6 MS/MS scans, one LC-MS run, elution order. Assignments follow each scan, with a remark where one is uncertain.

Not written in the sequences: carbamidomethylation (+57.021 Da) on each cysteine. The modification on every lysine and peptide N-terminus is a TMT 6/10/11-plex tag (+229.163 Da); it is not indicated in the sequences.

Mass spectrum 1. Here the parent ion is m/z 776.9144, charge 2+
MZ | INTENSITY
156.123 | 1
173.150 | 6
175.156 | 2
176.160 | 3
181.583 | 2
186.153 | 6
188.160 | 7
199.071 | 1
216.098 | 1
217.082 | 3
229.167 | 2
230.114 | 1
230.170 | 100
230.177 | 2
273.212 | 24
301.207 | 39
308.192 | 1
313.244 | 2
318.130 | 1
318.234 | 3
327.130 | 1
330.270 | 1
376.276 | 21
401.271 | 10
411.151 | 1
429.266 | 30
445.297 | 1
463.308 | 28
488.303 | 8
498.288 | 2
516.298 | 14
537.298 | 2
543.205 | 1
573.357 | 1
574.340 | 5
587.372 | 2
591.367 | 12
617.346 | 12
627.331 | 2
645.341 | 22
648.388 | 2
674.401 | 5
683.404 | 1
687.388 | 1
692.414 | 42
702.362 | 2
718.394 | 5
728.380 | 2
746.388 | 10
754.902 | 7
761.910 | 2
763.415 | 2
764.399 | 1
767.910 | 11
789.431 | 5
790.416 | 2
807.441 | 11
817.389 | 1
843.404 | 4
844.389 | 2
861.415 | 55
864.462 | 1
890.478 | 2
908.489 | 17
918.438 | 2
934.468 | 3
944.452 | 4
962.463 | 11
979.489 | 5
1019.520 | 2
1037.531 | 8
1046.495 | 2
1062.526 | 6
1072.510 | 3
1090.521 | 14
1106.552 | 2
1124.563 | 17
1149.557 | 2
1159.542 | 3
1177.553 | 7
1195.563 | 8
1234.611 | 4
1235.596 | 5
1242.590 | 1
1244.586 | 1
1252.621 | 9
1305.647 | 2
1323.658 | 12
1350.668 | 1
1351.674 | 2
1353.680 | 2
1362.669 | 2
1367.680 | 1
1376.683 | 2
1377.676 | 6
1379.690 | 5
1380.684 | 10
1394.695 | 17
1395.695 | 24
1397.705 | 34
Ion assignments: 376.276 y1 +K | 463.308 y2 +S | 591.367 y3 +Q | 692.414 y4 +T | 807.441 y5 +D | 908.489 y6 +T | 1037.531 y7 +E | 1124.563 y8 +S | 1252.621 y9 +Q | 301.207 b1 +A | 429.266 b2 +Q | 516.298 b3 +S | 645.341 b4 +E | 746.388 b5 +T | 861.415 b6 +D | 962.463 b7 +T | 1090.521 b8 +Q | 1177.553 b9 +S | 445.297 y2-H2O | 573.357 y3-H2O | 574.340 y3-NH3 | 674.401 y4-H2O | 789.431 y5-H2O | 790.416 y5-NH3 | 890.478 y6-H2O | 1019.520 y7-H2O | 1106.552 y8-H2O | 1234.611 y9-H2O | 1235.596 y9-NH3 | 498.288 b3-H2O | 627.331 b4-H2O | 728.380 b5-H2O | 843.404 b6-H2O | 844.389 b6-NH3 | 944.452 b7-H2O | 1072.510 b8-H2O | 1159.542 b9-H2O | 273.212 a1 | 401.271 a2 | 488.303 a3 | 617.346 a4 | 718.394 a5 | 934.468 a7 | 1062.526 a8 | 1149.557 a9 | 767.910 precursor-H2O^2+ | 199.071 int(SE-H2O) | 216.098 int(QS) | 217.082 int(SE) | 230.114 int(TQ) | 318.130 int(SET) | 230.170 cleaved tag
Plausible peptides:
1. AQSETDTQSK: high

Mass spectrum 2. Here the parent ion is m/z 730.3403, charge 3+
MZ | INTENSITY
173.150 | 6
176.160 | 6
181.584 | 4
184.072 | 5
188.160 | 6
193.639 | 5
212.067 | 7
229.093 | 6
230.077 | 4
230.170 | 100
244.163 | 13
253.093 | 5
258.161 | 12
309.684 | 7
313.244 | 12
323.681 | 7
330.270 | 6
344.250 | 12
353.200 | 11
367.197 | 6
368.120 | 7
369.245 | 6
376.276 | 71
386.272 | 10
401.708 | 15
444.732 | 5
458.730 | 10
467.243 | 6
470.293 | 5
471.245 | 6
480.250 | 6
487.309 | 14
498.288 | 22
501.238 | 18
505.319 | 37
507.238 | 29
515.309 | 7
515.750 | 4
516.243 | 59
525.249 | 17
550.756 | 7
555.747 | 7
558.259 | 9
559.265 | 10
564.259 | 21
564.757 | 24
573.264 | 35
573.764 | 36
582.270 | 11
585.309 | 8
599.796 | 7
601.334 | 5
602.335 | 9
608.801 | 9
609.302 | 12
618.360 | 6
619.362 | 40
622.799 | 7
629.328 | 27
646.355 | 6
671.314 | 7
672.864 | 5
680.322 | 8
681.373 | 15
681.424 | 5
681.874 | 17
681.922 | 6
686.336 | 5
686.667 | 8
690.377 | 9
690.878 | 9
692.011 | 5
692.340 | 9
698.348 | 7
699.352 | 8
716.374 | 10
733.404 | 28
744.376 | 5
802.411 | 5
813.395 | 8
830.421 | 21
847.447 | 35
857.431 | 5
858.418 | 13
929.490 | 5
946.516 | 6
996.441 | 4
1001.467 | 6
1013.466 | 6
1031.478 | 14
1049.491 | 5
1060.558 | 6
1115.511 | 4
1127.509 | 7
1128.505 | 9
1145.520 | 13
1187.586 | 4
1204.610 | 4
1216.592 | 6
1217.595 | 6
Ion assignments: 376.276 y1 +K | 505.319 y2 +E | 619.362 y3 +N | 733.404 y4 +N | 847.447 y5 +N | 946.516 y6 +V | 1060.558 y7 +N | 386.272 b1 +R | 193.639 b1^2+ | 515.309 b2 +E | 258.161 b2^2+ | 646.355 b3 +M | 323.681 b3^2+ | 367.197 b4^2+ +S | 487.309 y2-H2O | 602.335 y3-NH3 | 830.421 y5-NH3 | 929.490 y6-NH3 | 498.288 b2-NH3 | 629.328 b3-NH3 | 802.411 b5-H3PO4 | 401.708 b5-H3PO4^2+ | 458.730 b6-H3PO4^2+ | 1031.478 b7-H3PO4 | 516.243 b7-H3PO4^2+ | 1145.520 b8-H3PO4 | 573.264 b8-H3PO4^2+ | 622.799 b9-H3PO4^2+ | 618.360 a3 | 229.093 int(NN) | 230.077 int(ND) | 230.170 cleaved tag | 573.764 b8-H3PO4^2+ iso1
Plausible peptides:
1. REMSS[+79.9663]NDNVNNNEK: fairly high
2. REMS[+79.9663]SNDNVNNNEK: very low

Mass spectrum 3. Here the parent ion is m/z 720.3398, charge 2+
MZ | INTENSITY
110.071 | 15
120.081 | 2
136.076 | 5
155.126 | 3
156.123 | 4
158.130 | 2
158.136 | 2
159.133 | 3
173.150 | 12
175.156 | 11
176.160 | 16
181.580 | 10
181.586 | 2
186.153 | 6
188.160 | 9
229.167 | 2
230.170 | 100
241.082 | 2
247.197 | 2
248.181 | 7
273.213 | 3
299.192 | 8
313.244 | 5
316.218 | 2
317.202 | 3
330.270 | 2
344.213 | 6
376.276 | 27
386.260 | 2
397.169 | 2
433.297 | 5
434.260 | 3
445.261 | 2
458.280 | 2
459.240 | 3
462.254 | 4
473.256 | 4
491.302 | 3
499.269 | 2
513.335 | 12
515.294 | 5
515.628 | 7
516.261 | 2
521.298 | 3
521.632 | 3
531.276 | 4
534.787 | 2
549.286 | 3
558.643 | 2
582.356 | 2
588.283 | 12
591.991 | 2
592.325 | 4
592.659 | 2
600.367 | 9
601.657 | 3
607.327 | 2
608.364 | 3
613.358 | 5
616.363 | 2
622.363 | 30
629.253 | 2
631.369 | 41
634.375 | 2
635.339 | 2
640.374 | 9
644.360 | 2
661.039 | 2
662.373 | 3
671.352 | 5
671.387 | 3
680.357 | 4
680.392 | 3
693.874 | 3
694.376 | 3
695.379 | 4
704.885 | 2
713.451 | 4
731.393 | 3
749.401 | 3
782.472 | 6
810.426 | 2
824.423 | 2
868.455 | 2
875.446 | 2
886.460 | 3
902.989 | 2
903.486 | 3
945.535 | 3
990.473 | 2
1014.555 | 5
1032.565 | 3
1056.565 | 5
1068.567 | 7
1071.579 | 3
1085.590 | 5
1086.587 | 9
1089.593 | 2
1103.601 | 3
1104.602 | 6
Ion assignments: 376.276 y1 +K | 513.335 y2 +H | 600.367 y3 +S | 713.451 y4 +L | 397.169 b1 +S[+79.9663] | 582.356 y3-H2O | 782.472 y5-H3PO4 | 945.535 y6-H3PO4 | 462.254 b2-H3PO4 | 629.253 b3-H3PO4 | 671.352 precursor-H3PO4^2+ | 110.071 imm(H) | 136.076 imm(Y) | 230.170 cleaved tag
Plausible peptides:
1. S[+79.9663]YS[+79.9663]LSHK: fairly high
2. S[+79.9663]YSLS[+79.9663]HK: very low

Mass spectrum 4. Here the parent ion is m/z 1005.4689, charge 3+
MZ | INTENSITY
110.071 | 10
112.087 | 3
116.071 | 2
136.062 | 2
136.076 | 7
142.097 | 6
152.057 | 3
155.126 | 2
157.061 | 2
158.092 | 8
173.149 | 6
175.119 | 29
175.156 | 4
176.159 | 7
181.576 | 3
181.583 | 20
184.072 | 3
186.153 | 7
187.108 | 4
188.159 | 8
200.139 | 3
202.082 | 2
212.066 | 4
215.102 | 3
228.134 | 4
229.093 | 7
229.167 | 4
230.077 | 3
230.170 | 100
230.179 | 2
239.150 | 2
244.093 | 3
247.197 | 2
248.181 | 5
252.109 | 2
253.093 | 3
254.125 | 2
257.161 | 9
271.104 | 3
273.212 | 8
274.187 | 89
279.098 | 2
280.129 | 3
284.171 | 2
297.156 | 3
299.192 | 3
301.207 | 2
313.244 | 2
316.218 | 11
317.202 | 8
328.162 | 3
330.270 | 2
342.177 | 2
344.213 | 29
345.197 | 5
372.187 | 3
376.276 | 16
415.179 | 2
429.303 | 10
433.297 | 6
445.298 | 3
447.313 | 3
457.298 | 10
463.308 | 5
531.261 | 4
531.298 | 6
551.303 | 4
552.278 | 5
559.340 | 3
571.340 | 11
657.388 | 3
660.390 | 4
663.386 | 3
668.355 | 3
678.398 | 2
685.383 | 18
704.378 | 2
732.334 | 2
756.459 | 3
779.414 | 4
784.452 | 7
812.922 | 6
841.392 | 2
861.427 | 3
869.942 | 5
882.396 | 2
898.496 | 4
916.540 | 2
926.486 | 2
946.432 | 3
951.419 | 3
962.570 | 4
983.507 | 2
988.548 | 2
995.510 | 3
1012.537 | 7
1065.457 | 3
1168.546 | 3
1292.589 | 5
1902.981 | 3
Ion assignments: 175.119 y1 +R | 274.187 y2 +V | 552.278 y4 +YD | 882.396 y7 +SNE | 344.213 b1 +N | 457.298 b2 +I | 571.340 b3 +N | 685.383 b4 +N | 784.452 b5 +V | 898.496 b6 +N | 1012.537 b7 +N | 812.922 b12^2+ | 869.942 b13^2+ +N | 926.486 b14^2+ +I | 983.507 b15^2+ +N | 158.092 y1-NH3 | 257.161 y2-NH3 | 372.187 y3-NH3 | 951.419 y8-H3PO4 | 1065.457 y9-H3PO4 | 1292.589 y11-H3PO4 | 668.355 b4-NH3 | 995.510 b7-NH3 | 861.427 b13-NH3^2+ | 316.218 a1 | 429.303 a2 | 657.388 a4 | 756.459 a5 | 184.072 int(SN-H2O) | 187.108 int(DV-CO) | 200.139 int(IN-CO) | 202.082 int(SN) | 215.102 int(DV) | 228.134 int(IN) | 229.093 int(NN) | 230.077 int(ND) | 244.093 int(NE) | 279.098 int(YD) | 328.162 int(NNV) | 342.177 int(INN) | 112.087 imm(R-NH3) | 136.076 imm(Y) | 230.170 cleaved tag
Plausible peptides:
1. NINNVNNINRNDNINS[+79.9663]SNEYDVR: fairly high
2. NINNVNNINRNDNINSS[+79.9663]NEYDVR: very low

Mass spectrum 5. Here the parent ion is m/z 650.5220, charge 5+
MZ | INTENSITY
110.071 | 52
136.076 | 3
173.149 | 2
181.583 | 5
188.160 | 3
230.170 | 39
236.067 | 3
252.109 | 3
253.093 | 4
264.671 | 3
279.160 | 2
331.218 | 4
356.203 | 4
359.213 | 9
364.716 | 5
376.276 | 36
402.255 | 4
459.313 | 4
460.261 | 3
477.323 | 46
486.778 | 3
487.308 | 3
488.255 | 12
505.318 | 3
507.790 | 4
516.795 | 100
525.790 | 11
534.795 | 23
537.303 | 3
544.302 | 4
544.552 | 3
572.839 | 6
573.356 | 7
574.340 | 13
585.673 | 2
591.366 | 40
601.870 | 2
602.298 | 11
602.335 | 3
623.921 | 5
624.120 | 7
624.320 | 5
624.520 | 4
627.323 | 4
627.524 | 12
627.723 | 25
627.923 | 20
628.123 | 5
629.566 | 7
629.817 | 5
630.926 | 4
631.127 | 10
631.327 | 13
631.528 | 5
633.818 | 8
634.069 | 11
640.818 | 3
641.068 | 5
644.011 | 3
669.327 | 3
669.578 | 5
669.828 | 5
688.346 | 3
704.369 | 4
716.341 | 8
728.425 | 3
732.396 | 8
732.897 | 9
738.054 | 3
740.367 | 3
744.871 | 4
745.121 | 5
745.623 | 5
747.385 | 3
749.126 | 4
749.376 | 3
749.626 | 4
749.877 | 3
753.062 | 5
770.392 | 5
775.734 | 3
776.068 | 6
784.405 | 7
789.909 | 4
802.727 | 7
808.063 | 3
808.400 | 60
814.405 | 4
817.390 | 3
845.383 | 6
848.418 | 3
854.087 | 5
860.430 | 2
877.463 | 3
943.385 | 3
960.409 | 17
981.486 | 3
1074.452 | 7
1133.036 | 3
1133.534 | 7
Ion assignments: 376.276 y1 +K | 477.323 y2 +T | 591.366 y3 +N | 728.425 y4 +H | 364.716 y4^2+ | 359.213 b1 +E | 488.255 b2 +E | 602.298 b3 +N | 716.341 b4 +N | 845.383 b5 +E | 960.409 b6 +D | 1074.452 b7 +N | 459.313 y2-H2O | 573.356 y3-H2O | 574.340 y3-NH3 | 356.203 y4-NH3^2+ | 943.385 b6-NH3 | 331.218 a1 | 460.261 a2 | 688.346 a4 | 817.390 a5 | 630.926 precursor-H3PO4^5+ | 110.071 imm(H) | 136.076 imm(Y) | 230.170 cleaved tag | 631.127 precursor-H3PO4^5+ iso1 | 631.327 precursor-H3PO4^5+ iso2 | 631.528 precursor-H3PO4^5+ iso3
Plausible peptides:
1. EENNEDNIRVFKYES[+79.9663]DHNTK: medium
2. EENNEDNIRVFKY[+79.9663]ESDHNTK: very low

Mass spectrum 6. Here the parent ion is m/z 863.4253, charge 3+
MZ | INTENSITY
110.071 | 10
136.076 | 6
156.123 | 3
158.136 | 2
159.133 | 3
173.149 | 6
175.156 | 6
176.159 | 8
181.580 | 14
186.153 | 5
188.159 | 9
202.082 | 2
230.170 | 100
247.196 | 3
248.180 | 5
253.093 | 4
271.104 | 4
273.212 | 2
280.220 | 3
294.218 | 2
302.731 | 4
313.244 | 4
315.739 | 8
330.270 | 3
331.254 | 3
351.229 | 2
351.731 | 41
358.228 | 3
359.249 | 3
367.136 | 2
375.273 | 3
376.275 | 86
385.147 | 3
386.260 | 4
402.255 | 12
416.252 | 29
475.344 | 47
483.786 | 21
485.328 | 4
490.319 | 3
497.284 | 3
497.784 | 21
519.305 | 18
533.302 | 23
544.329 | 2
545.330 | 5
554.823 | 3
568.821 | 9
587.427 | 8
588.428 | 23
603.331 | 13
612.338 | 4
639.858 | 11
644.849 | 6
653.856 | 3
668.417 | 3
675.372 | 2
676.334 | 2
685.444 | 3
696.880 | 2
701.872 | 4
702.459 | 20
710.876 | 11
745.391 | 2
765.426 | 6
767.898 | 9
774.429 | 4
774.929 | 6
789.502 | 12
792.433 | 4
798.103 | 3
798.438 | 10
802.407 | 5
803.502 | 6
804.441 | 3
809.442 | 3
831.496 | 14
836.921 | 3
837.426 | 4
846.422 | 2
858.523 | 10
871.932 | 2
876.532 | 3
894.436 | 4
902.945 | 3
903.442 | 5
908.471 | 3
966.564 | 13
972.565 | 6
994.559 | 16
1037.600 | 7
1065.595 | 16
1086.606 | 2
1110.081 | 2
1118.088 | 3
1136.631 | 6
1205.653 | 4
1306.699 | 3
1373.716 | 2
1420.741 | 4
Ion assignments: 376.275 y1 +K | 475.344 y2 +V | 588.428 y3 +L | 789.502 y5 +SN | 587.427 b1 +K | 294.218 b1^2+ | 702.459 b2 +D | 351.731 b2^2+ | 831.496 b3 +E | 416.252 b3^2+ | 994.559 b4 +Y | 497.784 b4^2+ | 1065.595 b5 +A | 533.302 b5^2+ | 1136.631 b6 +A | 568.821 b6^2+ | 359.249 y1-NH3 | 685.444 y4-NH3 | 858.523 y6-H3PO4 | 972.565 y7-H3PO4 | 1086.606 y8-H3PO4 | 1205.653 b7-H3PO4 | 603.331 b7-H3PO4^2+ | 1306.699 b8-H3PO4 | 653.856 b8-H3PO4^2+ | 1420.741 b9-H3PO4 | 710.876 b9-H3PO4^2+ | 767.898 b10-H3PO4^2+ | 803.502 a3 | 966.564 a4 | 1037.600 a5 | 202.082 int(SN) | 136.076 imm(Y) | 230.170 cleaved tag
Plausible peptides:
1. KDEYAAS[+79.9663]TNNS[+79.9663]SNLVK: medium
2. KDEYAAST[+79.9663]NNS[+79.9663]SNLVK: very low

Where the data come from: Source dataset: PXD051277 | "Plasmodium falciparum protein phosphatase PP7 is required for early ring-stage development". This one is from Plasmodium falciparum 3D7. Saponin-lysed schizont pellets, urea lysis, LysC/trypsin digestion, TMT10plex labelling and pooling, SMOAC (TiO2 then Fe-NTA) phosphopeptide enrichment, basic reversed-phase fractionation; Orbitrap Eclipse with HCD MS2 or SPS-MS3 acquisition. Peptides were produced with trypsin as the protease. Instrument = Orbitrap Eclipse; fragmentation = HCD.